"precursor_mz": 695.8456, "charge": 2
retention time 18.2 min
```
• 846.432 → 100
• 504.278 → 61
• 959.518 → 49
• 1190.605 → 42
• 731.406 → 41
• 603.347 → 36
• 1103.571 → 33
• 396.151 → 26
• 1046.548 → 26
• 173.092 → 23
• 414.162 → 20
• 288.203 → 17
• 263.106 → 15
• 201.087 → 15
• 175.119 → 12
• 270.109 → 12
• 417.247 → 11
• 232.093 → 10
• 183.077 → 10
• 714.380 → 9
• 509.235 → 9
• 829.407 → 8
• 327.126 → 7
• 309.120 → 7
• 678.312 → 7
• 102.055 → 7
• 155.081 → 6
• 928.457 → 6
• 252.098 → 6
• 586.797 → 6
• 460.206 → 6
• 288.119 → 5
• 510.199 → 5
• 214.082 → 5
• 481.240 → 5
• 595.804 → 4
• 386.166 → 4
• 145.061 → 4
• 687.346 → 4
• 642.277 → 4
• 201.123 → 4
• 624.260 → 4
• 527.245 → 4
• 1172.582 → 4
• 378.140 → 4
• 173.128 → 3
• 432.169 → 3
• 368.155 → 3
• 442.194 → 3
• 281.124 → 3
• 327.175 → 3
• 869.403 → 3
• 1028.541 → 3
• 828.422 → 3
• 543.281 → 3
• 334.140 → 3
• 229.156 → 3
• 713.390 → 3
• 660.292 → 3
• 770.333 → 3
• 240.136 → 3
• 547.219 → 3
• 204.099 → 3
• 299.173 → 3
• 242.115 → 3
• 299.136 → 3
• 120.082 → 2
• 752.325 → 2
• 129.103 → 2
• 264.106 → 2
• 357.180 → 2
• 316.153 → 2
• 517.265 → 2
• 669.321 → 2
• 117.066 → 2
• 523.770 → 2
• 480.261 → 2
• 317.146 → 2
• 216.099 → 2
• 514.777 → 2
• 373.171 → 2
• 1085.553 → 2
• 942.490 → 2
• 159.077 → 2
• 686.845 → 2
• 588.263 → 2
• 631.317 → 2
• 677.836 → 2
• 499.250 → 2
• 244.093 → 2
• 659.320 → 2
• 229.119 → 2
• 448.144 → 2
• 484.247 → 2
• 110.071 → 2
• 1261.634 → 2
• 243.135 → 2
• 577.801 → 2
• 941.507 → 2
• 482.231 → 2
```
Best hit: EASGSLDQVSELR
Confidence: 0.99
Modifications: none
Elemental formula: C56H95N17O24
Precursor mass error: +2.2 ppm
Protein match: 4-hydroxy-tetrahydrodipicolinate synthase (dapA, A0A1M6B6J5)
Order not shown by the fragments: none
Peak labels:
* 102.055 = a1
* 117.066 = internal SG-CO
* 145.061 = internal SG
* 159.077 = internal AS
* 173.092 = a2
* 173.128 = internal SL-CO
* 175.119 = y1
* 183.077 = b2-H2O
* 201.087 = b2
* 201.123 = internal SL
* 214.082 = internal SGS-H2O
* 216.099 = internal ASG
* 229.119 = internal LD
* 232.093 = internal SGS
* 243.135 = internal EL
* 244.093 = internal DQ
* 270.109 = b3-H2O
* 288.119 = b3
* 288.203 = y2
* 316.153 = internal SLD
* 327.126 = b4-H2O
* 357.180 = internal LDQ
* 373.171 = internal GSLD
* 414.162 = b5-H2O
* 417.247 = y3
* 432.169 = b5
* 480.261 = y8++
* 504.278 = y4
* 514.777 = y9-H2O++
* 527.245 = b6-H2O
* 543.281 = y10-H2O++
* 586.797 = y11-H2O++
* 595.804 = y11++
* 603.347 = y5
* 642.277 = b7-H2O
* 686.845 = p-H2O++
* 713.390 = y6-H2O
* 714.380 = y6-NH3
* 731.406 = y6
* 770.333 = b8-H2O
* 828.422 = y7-H2O
* 829.407 = y7-NH3
* 846.432 = y7
* 869.403 = b9-H2O
* 941.507 = y8-H2O
* 942.490 = y8-NH3
* 959.518 = y8
* 1028.541 = y9-H2O
* 1046.548 = y9
* 1085.553 = y10-H2O
* 1103.571 = y10
* 1172.582 = y11-H2O
* 1190.605 = y11
* 1261.634 = y12

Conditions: Conditions of this sample: organism: Desulfofundulus kuznetsovii; strain: TPOSR; material: cells; genotype: wild type; treatment: electron donor: butanol; dose: 5 mM; medium: sulfate basal medium with cobalt and vitamin B12; time: mid-exponential phase; setting: 55 °C. Protease used: trypsin. For these measurements the instrument was Orbitrap Exploris 480 and fragmentation was done by HCD.